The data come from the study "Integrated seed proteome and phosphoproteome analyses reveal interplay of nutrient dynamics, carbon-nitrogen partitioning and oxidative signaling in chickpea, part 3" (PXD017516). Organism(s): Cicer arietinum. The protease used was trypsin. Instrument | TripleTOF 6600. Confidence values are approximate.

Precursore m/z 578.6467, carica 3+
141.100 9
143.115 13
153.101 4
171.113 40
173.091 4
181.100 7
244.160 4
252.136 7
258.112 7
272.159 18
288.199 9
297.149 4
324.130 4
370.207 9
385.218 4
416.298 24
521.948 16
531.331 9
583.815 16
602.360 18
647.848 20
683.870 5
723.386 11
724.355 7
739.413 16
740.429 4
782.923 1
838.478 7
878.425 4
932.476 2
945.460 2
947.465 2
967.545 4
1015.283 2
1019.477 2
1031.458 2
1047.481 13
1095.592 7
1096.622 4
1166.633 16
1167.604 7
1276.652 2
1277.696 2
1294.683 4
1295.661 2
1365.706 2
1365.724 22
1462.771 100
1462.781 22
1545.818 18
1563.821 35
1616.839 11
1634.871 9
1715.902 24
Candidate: VATPAQAQEVHADLRK
Confidence: 99%
Modified residues: none | Formula: C74H124N24O24 | Error: -2.2 ppm | Matched intensity: 61% | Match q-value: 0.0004 | Order taken from the database: L14-K16
Fragment annotation: b2-18 (153.101), b2 (171.113), AT internal (173.091), b3 (272.159), HAD internal (324.130), y6^2 (370.207), DLR internal (385.218), y3 (416.298), y14^3 (521.948), y4 (531.331), y10^2 (583.815), y5 (602.360), y11^2 (647.848), y13-17^2 (723.386), y6 (739.413), y7 (838.478), b9-18 (878.425), y8 (967.545), y9 (1095.592), y10 (1166.633), y11-18 (1276.652), y11 (1294.683), y12 (1365.724), y13 (1462.781), y14-18 (1545.818), y14 (1563.821), y15-18 (1616.839), y15 (1634.871)